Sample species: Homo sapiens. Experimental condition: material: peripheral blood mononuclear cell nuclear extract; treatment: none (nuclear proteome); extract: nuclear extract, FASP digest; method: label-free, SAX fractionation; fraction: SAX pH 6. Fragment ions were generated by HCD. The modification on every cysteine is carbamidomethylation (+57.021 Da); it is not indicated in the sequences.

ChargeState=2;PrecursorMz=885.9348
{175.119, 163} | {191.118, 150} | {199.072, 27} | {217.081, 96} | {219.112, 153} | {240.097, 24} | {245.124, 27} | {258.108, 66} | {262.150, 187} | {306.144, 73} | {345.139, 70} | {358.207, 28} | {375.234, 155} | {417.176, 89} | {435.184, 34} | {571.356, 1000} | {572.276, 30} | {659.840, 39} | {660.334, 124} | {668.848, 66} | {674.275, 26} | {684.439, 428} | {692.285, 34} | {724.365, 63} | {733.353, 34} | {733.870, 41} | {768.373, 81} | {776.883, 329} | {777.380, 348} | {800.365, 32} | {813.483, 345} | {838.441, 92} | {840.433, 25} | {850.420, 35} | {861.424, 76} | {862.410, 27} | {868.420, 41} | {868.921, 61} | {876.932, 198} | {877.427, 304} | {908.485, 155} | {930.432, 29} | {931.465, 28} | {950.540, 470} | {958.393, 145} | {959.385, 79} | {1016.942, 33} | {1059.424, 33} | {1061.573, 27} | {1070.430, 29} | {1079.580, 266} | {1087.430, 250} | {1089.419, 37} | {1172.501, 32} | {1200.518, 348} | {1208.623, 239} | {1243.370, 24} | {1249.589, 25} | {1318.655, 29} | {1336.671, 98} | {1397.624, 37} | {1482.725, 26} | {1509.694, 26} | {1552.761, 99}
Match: AFSEQEEHELPVLSR
Conf.: 99%
PTMs: none; Calculated mass: 1769.8584 Da; Precursor error: -1.9 ppm; Share of listed intensity explained: 86%; Source protein: SAM and SH3 domain-containing protein 3 (SASH3, O75995); Taxon: Homo sapiens; Precursor neutral mass: 1769.855 Da
Peak labels: y1 175.119 | a2 191.118 | internal-SE-H2O 199.072 | internal-SE 217.081 | b2 219.112 | internal-EQ-H2O 240.097 | y2-NH3 245.124 | internal-EQ 258.108 | y2 262.150 | b3 306.144 | internal-SEQ 345.139 | y3-NH3 358.207 | y3 375.234 | b4-H2O 417.176 | b4 435.184 | y5 571.356 | y11-H2O^2 659.840 | y11-NH3^2 660.334 | y11^2 668.848 | b6-H2O 674.275 | y6 684.439 | b6 692.285 | y12-H2O^2 724.365 | y13-NH3^2 768.373 | y13^2 776.883 | y13^2 iso1 777.380 | y7 813.483 | y14^2 850.420 | parent-H2O^2 876.932 | parent-NH3^2 877.427 | y8 950.540 | b8 958.393 | y9-H2O 1061.573 | y9 1079.580 | b9 1087.430 | b10 1200.518 | y10 1208.623 | y11 1336.671 | y13 1552.761